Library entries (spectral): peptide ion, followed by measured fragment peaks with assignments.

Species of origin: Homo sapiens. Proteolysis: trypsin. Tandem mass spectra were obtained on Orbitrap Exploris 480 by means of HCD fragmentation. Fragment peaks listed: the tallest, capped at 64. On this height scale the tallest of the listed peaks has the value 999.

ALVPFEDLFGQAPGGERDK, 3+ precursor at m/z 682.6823
[120.081,462] = imm F
[129.066,90]
[129.102,126] = y1-H2O
[132.077,65]
[136.076,169]
[147.113,73] = y1
[157.134,711] = a2
[159.092,87]
[173.129,51]
[175.120,80]
[185.129,999] = b2
[186.088,68] = GQ internal
[217.134,261] = PF-CO internal
[219.150,182]
[228.454,222]
[228.487,168]
[239.177,73]
[243.109,250]
[244.092,58] = GGE internal
[245.129,247] = PF internal
[247.145,104]
[284.197,111] = b3
[374.170,157] = PFE internal
[379.693,351] = y7++
[392.145,77] = FED internal
[403.691,58]
[418.244,52] = y3
[489.198,366] = PFED internal
[556.287,57]
[574.287,104]
[588.279,59]
[588.616,87]
[602.280,199] = PFEDL internal
[604.303,52] = y5
[630.286,94]
[661.321,141] = y6
[695.345,74] = y13++
[740.364,51] = y7-H2O
[749.349,107] = PFEDLF internal
[758.379,990] = y7
[759.856,126] = y14++
[781.923,72]
[798.412,75]
[823.395,68]
[829.416,268] = y8
[833.402,147] = y15++
[872.920,51] = y16-H2O++
[881.923,308] = y16++
[882.425,365] = y16++ 13C
[905.589,49]
[931.453,54] = y17++
[934.430,82]
[957.480,88] = y9
[961.488,73]
[1005.464,67]
[1014.497,425] = y10
[1048.513,104]
[1119.543,248]
[1161.568,286] = y11
[1163.560,72]
[1274.653,78] = y12
[1389.666,68] = y13
[1390.679,69] = y13 13C
[1518.720,63] = y14
P(correct): 99%

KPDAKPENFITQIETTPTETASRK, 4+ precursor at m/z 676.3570
[120.081,235] = imm F
[129.102,671] = y1-H2O
[130.087,93] = y1-NH3
[136.076,176]
[147.113,138] = y1
[171.113,101] = TP-CO internal
[175.121,115]
[185.092,150] = PD-CO internal
[187.144,108] = IT-CO internal
[197.128,94] = IT-H2O internal
[199.108,118] = TP internal
[213.087,102] = PD internal
[215.139,126] = IT internal
[226.155,98] = b2
[228.481,121]
[230.113,159] = TQ internal
[298.183,74]
[389.131,170]
[435.198,161]
[445.240,535] = y8++
[460.165,114]
[484.735,134]
[514.266,72] = b9++
[534.266,86]
[548.291,71]
[556.816,93]
[562.334,180] = y5
[570.801,126] = b10++
[580.295,69]
[599.316,116]
[612.313,189] = b11-H2O++
[612.827,97] = b11-NH3++
[621.324,116] = b11++
[629.842,111]
[633.327,84]
[645.322,69]
[667.350,109] = y12++
[667.852,127] = y12++ 13C
[685.358,405] = b12++
[691.376,198] = y6
[728.438,153]
[733.383,87] = b13-NH3++
[741.901,221] = b13++
[757.433,71]
[761.381,148]
[781.908,95] = y14++
[785.397,82]
[792.421,274] = y7
[806.423,91] = b14++
[848.447,91] = b15-NH3++
[857.423,72]
[871.457,123] = y8-H2O
[889.474,999] = y8
[891.500,176]
[892.517,73]
[913.531,183]
[962.550,75]
[990.518,125] = y9
[1012.608,120]
[1040.559,82]
[1091.571,178] = y10
[1140.609,93] = b10
[1220.601,92] = y11
[1241.621,70]
P(correct): 99%

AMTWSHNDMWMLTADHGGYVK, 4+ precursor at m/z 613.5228
[120.081,288]
[127.087,929]
[129.102,441] = y1-H2O
[130.065,204]
[130.086,186] = y1-NH3
[132.081,82]
[136.076,297] = imm Y
[143.118,93]
[145.097,68]
[147.113,209] = y1
[159.092,592] = imm W
[173.092,76]
[175.090,566] = a2
[175.119,235]
[187.087,89]
[199.180,101]
[203.086,178] = b2
[207.112,95]
[217.136,110]
[225.099,80]
[228.462,196]
[242.150,65]
[260.139,72]
[335.703,205]
[369.206,93]
[369.698,169]
[378.212,125]
[418.205,116]
[420.755,126]
[426.243,82]
[474.232,128] = y9++
[477.228,93]
[523.283,152] = y5
[530.784,96] = y10++
[531.277,67]
[565.271,384]
[585.311,150]
[660.349,166] = y6
[670.397,72]
[698.395,79]
[712.340,421]
[741.298,71]
[755.415,999]
[775.368,112] = y7
[793.467,156]
[799.372,560]
[840.504,173]
[846.406,171] = y8
[868.503,326]
[872.331,110]
[900.418,599]
[911.537,66]
[939.543,169]
[943.379,66] = b8
[947.456,310] = y9
[951.466,119]
[953.449,138]
[971.461,438]
[1058.427,81]
[1060.554,164] = y10
[1084.539,65]
[1191.580,62] = y11
[1192.576,62] = y11 13C
[1234.645,84]
P(correct): 99%

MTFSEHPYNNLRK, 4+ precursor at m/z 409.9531
[120.081,999] = imm F
[129.103,217] = y1-H2O
[130.086,77] = y1-NH3
[136.076,183] = imm Y
[147.113,86] = y1
[156.077,59]
[160.079,313]
[166.062,63]
[168.952,54]
[175.119,168]
[177.103,63]
[185.164,55]
[186.091,60]
[192.981,123]
[203.119,53]
[205.101,108] = a2
[210.991,99]
[221.129,563]
[228.449,99]
[228.480,414]
[229.002,812]
[231.114,83]
[235.119,120]
[239.113,56]
[249.096,73]
[267.110,110]
[271.028,886]
[272.028,398]
[272.172,70]
[288.203,70]
[289.038,59]
[296.196,88]
[330.196,72]
[330.700,156]
[336.131,137] = SEH-H2O internal
[347.855,84] = y8+++
[349.075,78]
[354.141,283] = SEH internal
[361.184,77]
[404.226,76] = y6++
[444.243,62] = y7-NH3++
[448.233,79]
[452.752,211] = y7++
[456.270,73]
[512.275,131]
[521.282,133] = y8++
[565.275,133]
[629.317,407] = y10++
[644.385,90] = y5
[681.335,103]
[702.857,116] = y11++
[703.350,78]
[776.406,158]
[807.445,128] = y6
[819.058,53]
[887.479,112] = y7-NH3
[904.499,921] = y7
[1171.992,72]
P(correct): 99%